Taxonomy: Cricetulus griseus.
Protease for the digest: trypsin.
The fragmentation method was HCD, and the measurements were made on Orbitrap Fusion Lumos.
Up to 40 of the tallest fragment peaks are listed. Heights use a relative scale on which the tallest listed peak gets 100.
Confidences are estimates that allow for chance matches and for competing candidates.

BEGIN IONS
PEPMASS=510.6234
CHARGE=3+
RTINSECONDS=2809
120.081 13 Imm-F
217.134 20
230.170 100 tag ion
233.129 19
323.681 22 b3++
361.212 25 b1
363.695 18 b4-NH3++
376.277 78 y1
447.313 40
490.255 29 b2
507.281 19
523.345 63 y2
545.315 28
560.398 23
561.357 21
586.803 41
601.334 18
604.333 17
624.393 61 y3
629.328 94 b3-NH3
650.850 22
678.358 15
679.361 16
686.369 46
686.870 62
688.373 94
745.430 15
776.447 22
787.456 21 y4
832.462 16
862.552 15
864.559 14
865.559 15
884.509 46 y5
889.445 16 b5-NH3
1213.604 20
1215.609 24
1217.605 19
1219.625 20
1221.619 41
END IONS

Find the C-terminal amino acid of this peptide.
Residue: lysine (K).

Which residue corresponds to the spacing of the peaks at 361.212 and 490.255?
The gap is 129.043, which matches glutamate (E), residue mass 129.043.

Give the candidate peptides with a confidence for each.
[+229.1629]-MERPYTFK[+229.1629]
P(correct): 99%
Likely interfering peptide: [+229.1629]-TVDLSSHLAK[+229.1629]/3 at m/z 510.31, with 447.313 (y2), 545.315 (b3), 560.398 (y3), 745.430 (b5), 832.462 (b6)